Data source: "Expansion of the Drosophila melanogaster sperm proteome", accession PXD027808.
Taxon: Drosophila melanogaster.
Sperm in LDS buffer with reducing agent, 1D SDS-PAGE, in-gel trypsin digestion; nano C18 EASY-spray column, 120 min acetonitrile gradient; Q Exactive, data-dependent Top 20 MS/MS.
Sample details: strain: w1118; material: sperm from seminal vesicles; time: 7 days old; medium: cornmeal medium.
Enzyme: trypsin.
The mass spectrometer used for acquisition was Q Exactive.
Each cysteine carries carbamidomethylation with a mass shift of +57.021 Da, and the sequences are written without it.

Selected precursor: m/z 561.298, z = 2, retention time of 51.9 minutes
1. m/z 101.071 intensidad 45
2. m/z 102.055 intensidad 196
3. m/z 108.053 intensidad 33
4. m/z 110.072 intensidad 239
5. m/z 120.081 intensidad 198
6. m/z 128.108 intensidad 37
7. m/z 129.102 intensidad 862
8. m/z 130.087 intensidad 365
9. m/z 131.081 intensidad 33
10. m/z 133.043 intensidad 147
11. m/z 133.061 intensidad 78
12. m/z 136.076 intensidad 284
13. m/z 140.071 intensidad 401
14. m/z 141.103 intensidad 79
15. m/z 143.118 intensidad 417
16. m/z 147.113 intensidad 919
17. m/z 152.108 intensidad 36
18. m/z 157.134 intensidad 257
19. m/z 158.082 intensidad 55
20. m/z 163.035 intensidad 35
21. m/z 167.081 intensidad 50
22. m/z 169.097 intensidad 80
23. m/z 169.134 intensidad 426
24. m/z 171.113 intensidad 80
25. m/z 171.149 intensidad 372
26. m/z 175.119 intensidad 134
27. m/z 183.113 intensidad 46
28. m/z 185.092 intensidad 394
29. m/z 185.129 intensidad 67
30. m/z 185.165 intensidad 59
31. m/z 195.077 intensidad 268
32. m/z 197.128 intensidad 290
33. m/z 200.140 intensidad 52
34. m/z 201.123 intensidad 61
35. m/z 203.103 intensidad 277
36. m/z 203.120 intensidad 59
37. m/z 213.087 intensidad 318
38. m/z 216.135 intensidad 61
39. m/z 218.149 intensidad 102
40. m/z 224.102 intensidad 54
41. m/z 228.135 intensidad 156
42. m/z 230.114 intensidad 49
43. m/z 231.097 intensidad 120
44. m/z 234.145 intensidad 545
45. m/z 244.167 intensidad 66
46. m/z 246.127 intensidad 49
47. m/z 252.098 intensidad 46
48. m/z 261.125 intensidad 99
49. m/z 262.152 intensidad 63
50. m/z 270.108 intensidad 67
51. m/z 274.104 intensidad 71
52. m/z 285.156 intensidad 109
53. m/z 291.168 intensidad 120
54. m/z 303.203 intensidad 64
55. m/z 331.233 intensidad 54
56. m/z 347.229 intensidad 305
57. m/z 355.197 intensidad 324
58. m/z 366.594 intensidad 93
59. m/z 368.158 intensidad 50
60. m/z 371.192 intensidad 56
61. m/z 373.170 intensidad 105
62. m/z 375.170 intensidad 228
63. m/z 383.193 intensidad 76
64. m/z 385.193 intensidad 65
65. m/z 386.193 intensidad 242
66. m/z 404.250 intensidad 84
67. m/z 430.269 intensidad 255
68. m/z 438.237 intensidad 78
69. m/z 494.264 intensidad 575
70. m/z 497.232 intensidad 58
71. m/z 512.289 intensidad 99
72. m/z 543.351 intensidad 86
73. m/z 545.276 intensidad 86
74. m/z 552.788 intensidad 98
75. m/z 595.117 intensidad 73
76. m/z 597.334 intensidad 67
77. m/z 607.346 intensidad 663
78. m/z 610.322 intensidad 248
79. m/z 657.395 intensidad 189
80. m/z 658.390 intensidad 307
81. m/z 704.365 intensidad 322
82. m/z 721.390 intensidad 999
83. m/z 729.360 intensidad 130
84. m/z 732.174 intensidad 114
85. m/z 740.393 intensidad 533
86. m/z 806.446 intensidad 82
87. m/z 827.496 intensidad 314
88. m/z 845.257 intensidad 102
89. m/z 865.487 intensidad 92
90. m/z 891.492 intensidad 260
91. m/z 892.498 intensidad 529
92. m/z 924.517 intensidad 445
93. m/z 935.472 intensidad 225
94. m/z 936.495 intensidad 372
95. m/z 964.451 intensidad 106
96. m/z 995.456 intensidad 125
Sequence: ETGLNIM(ox)ISK
Estimated probability: 0.99
Not ruled out: n/a
Elemental formula: C47H84N12O17S | Calculated monoisotopic mass: 1120.5798 Da | Intensity explained: 45% | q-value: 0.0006 | Species: Drosophila melanogaster | Residues whose order the peaks leave open: E1-T2, G3-L4
Peak labels:
147.113 → y1
234.145 → y2
347.229 → y3
494.264 → y4
607.346 → y5
721.390 → y6
891.492 → y8
231.097 → b2
129.102 → y1-H2O
130.087 → y1-NH3
216.135 → y2-H2O
430.269 → y4-CH4SO
543.351 → y5-CH4SO
657.395 → y6-CH4SO
704.365 → y6-NH3
827.496 → y8-CH4SO
213.087 → b2-H2O
270.108 → b3-H2O
383.193 → b4-H2O
497.232 → b5-H2O
610.322 → b6-H2O
102.055 → a1
203.103 → a2
552.788 → precursor-NH3^2
285.156 → GLN internal
375.170 → NIM(ox) internal